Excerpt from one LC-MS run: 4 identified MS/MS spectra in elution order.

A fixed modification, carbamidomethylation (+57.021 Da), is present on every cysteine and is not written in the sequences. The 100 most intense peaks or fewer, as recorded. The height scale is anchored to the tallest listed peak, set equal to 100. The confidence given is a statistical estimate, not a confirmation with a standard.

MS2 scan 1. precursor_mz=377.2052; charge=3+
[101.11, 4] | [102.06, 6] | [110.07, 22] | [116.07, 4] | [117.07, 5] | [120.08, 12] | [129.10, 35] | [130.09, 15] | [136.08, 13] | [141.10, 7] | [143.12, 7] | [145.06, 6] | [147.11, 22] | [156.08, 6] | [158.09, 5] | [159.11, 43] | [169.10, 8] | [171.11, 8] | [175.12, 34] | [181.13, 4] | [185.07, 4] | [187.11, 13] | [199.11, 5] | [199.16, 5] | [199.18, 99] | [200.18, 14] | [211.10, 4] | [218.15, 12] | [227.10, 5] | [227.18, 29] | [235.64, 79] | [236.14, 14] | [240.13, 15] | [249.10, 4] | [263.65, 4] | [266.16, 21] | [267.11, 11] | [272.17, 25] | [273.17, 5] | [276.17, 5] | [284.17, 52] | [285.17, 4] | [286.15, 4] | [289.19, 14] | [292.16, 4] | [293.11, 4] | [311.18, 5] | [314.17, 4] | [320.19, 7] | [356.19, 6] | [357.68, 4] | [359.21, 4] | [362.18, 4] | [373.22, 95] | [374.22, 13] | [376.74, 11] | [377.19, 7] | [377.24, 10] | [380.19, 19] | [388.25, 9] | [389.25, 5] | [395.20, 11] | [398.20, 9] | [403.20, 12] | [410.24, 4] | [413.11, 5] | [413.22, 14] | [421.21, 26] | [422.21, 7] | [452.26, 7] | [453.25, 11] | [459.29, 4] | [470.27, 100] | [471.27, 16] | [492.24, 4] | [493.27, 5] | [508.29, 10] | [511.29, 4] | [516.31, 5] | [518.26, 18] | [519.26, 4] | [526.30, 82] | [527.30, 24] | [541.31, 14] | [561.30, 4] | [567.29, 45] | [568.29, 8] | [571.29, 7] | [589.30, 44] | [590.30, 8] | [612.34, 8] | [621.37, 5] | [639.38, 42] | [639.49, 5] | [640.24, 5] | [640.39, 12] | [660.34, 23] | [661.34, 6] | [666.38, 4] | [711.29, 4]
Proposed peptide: KYEPAAPPTR, confident
Error: +0.9 ppm | Neutral mass: 1128.594 Da | Order not fixed by the main ion series: K1-Y2
Ion assignments: {"175.12": "y1", "276.17": "y2", "373.22": "y3", "470.27": "y4", "235.64": "y4²⁺", "541.31": "y5", "292.16": "b2", "421.21": "b3", "211.10": "b3²⁺", "518.26": "b4", "589.30": "b5", "660.34": "b6", "158.09": "y1-NH3", "356.19": "y3-NH3", "452.26": "y4-H2O", "453.25": "y4-NH3", "403.20": "b3-H2O", "571.29": "b5-H2O", "286.15": "b5-H2O²⁺", "101.11": "a1", "561.30": "a5", "240.13": "PAA internal", "102.06": "Imm-E", "136.08": "Imm-Y", "236.14": "y4²⁺ isotope", "374.22": "y3 isotope", "422.21": "b3 isotope", "471.27": "y4 isotope", "519.26": "b4 isotope", "590.30": "b5 isotope", "661.34": "b6 isotope"}

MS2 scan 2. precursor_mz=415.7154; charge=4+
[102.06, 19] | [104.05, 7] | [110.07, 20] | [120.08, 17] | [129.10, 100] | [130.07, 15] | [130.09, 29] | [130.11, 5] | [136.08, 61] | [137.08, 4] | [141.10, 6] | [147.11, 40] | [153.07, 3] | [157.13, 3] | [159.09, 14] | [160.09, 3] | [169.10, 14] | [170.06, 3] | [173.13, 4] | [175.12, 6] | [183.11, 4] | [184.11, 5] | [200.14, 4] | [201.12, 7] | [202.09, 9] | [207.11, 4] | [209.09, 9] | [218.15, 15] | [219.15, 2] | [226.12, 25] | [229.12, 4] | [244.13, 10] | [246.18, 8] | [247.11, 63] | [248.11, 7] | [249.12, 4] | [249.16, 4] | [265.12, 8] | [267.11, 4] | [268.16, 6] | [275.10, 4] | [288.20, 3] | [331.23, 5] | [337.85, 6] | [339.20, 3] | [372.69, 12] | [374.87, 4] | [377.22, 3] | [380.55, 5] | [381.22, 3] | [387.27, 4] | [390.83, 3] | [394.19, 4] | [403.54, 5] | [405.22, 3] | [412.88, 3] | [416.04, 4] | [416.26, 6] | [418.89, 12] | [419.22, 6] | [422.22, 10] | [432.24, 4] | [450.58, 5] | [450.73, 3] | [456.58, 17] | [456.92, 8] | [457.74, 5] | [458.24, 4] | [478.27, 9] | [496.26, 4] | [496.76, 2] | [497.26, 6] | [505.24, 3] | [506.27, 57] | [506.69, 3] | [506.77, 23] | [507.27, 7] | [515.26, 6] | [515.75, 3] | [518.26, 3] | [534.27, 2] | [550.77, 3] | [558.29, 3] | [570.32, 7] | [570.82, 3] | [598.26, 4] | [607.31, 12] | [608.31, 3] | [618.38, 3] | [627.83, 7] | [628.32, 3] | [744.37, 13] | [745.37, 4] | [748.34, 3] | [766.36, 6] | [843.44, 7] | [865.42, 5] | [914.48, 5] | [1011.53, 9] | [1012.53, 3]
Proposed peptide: EYLDKPAVHETMVK, confident
Error: -0.8 ppm | Neutral mass: 1658.832 Da | Order not fixed by the main ion series: E1-Y2
Ion assignments: {"147.11": "y1", "246.18": "y2", "377.22": "y3", "478.27": "y4", "607.31": "y5", "744.37": "y6", "372.69": "y6²⁺", "843.44": "y7", "422.22": "y7²⁺", "914.48": "y8", "457.74": "y8²⁺", "1011.53": "y9", "506.27": "y9²⁺", "337.85": "y9³⁺", "570.32": "y10²⁺", "380.55": "y10³⁺", "627.83": "y11²⁺", "418.89": "y11³⁺", "456.58": "y12³⁺", "505.24": "b13³⁺", "129.10": "y1-H2O", "130.09": "y1-NH3", "497.26": "y9-H2O²⁺", "275.10": "b2-H2O", "102.06": "a1", "265.12": "a2", "141.10": "PA-CO internal", "169.10": "PA internal", "201.12": "LD-CO internal", "229.12": "LD internal", "244.13": "DK internal", "267.11": "HE internal", "268.16": "PAV internal", "405.22": "PAVH internal", "534.27": "PAVHE internal", "104.05": "Imm-M", "110.07": "Imm-H", "136.08": "Imm-Y", "130.11": "y1-H2O isotope", "137.08": "Imm-Y isotope", "419.22": "y11³⁺ isotope", "456.92": "y12³⁺ isotope", "458.24": "y8²⁺ isotope", "506.77": "y9²⁺ isotope", "507.27": "y9²⁺ 2nd isotope", "570.82": "y10²⁺ isotope", "608.31": "y5 isotope", "745.37": "y6 isotope", "1012.53": "y9 isotope"}

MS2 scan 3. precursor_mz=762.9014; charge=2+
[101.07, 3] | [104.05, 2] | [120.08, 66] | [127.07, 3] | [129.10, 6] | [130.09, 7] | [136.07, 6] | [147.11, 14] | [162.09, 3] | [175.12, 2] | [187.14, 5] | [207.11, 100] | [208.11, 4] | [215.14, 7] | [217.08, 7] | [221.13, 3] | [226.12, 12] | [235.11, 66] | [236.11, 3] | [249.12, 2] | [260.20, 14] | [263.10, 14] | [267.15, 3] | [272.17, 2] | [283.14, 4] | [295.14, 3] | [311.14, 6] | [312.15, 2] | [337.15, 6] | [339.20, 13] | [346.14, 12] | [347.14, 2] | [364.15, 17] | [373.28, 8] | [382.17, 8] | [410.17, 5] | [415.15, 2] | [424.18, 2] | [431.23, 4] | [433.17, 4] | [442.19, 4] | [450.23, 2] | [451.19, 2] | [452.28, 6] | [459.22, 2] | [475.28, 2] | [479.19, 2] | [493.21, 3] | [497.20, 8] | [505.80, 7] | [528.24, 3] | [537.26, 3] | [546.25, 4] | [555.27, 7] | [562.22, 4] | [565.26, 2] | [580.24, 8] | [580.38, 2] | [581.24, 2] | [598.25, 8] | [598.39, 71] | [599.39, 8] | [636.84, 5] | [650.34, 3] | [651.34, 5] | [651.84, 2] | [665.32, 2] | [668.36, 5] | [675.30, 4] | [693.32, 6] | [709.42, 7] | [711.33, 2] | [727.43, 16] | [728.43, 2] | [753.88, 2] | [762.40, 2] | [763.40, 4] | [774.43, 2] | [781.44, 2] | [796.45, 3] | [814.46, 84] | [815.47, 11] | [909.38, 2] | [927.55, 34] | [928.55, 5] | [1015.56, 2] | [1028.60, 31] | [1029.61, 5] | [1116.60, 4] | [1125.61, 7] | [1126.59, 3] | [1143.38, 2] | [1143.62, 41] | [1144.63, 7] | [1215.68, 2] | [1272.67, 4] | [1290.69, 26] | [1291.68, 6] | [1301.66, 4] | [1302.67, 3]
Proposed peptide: SFFDTLSEPQILK, confident
Error: +0.7 ppm | Neutral mass: 1523.788 Da | Order not fixed by the main ion series: S1-F2, P9-Q10
Ion assignments: {"147.11": "y1", "260.20": "y2", "373.28": "y3", "598.39": "y5", "727.43": "y6", "814.46": "y7", "927.55": "y8", "1028.60": "y9", "1143.62": "y10", "1290.69": "y11", "235.11": "b2", "382.17": "b3", "497.20": "b4", "598.25": "b5", "711.33": "b6", "129.10": "y1-H2O", "130.09": "y1-NH3", "709.42": "y6-H2O", "796.45": "y7-H2O", "505.80": "y9-H2O²⁺", "1125.61": "y10-H2O", "1126.59": "y10-NH3", "636.84": "y11-H2O²⁺", "479.19": "b4-H2O", "580.24": "b5-H2O", "693.32": "b6-H2O", "207.11": "a2", "187.14": "TL-CO internal", "215.14": "TL internal", "217.08": "DT internal", "226.12": "PQ internal", "263.10": "FD internal", "267.15": "FF-CO internal", "295.14": "FF internal", "339.20": "PQI internal", "346.14": "FDT-H2O internal", "364.15": "FDT internal", "410.17": "FFD internal", "442.19": "SEPQ internal", "452.28": "PQIL internal", "101.07": "Imm-Q", "120.08": "Imm-F", "208.11": "a2 isotope", "236.11": "b2 isotope", "347.14": "FDT-H2O internal isotope", "581.24": "b5-H2O isotope", "599.39": "y5 isotope", "728.43": "y6 isotope", "815.47": "y7 isotope", "928.55": "y8 isotope", "1029.61": "y9 isotope", "1144.63": "y10 isotope"}

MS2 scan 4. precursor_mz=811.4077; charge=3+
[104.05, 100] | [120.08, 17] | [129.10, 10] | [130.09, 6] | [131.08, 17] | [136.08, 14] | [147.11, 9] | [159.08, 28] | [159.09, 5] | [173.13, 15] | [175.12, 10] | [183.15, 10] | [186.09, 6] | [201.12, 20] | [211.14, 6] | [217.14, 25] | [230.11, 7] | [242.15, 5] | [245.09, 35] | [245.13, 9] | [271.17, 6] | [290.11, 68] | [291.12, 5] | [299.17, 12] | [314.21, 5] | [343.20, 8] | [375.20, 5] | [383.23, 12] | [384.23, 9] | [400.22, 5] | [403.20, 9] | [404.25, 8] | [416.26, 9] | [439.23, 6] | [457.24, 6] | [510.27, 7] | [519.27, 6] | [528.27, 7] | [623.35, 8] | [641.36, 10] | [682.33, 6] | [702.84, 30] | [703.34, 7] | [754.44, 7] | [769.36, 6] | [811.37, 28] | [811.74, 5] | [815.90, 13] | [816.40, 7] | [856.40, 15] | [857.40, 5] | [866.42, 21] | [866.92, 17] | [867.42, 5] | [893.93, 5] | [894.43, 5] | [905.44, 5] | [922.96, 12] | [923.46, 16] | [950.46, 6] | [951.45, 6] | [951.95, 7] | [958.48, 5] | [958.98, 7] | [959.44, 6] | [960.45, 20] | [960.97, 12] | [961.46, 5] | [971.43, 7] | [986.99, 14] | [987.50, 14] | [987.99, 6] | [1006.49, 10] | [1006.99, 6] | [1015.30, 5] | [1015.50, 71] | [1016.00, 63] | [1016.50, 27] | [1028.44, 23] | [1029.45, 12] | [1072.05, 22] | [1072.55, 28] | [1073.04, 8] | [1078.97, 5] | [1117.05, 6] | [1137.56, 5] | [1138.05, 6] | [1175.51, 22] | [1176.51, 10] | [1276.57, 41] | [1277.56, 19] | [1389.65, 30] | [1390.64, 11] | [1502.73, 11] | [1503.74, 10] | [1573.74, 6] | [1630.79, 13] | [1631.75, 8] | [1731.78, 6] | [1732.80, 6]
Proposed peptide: SAMLGGALTGALLTFGDSSYDKEK, confident
Error: +2.9 ppm | Neutral mass: 2431.201 Da | Order not fixed by the main ion series: S1-A2, G10-A11, K22-E23
Ion assignments: {"147.11": "y1", "404.25": "y3", "519.27": "y4", "682.33": "y5", "769.36": "y6", "856.40": "y7", "971.43": "y8", "1028.44": "y9", "1175.51": "y10", "1276.57": "y11", "1389.65": "y12", "1502.73": "y13", "1630.79": "y15", "815.90": "y15²⁺", "866.42": "y16²⁺", "922.96": "y17²⁺", "958.48": "y18²⁺", "986.99": "y19²⁺", "1015.50": "y20²⁺", "1072.05": "y21²⁺", "1137.56": "y22²⁺", "159.08": "b2", "290.11": "b3", "403.20": "b4", "129.10": "y1-H2O", "130.09": "y1-NH3", "1006.49": "y20-H2O²⁺", "131.08": "a2", "375.20": "a4", "186.09": "GGA internal", "217.14": "ML-CO internal", "230.11": "TGA internal", "242.15": "GAL internal", "245.13": "ML internal", "299.17": "LGGA internal", "343.20": "GALT internal", "104.05": "Imm-M", "120.08": "Imm-F", "136.08": "Imm-Y", "291.12": "b3 isotope", "816.40": "y15²⁺ isotope", "857.40": "y7 isotope", "866.92": "y16²⁺ isotope", "867.42": "y16²⁺ 2nd isotope", "923.46": "y17²⁺ isotope", "987.50": "y19²⁺ isotope", "1006.99": "y20-H2O²⁺ isotope", "1016.00": "y20²⁺ isotope", "1016.50": "y20²⁺ 2nd isotope", "1029.45": "y9 isotope", "1072.55": "y21²⁺ isotope", "1073.04": "y21²⁺ 2nd isotope", "1176.51": "y10 isotope", "1277.56": "y11 isotope", "1503.74": "y13 isotope"}

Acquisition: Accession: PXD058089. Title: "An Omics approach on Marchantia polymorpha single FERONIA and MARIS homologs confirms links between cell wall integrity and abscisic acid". Organism: Marchantia polymorpha. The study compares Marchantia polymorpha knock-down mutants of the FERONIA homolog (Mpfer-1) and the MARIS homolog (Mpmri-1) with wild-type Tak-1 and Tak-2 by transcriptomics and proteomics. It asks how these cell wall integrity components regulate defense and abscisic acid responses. Recorded for this sample: run type: fraction series; material: thallus with rhizoids; pooled conditions: Tak-1, Tak-2, Mpfer-1, Mpmri-1; extract: strong cation exchange fractionation; fraction: SCX fraction 8. The protease used was trypsin. Fragmentation: HCD; instrument: Q Exactive Plus.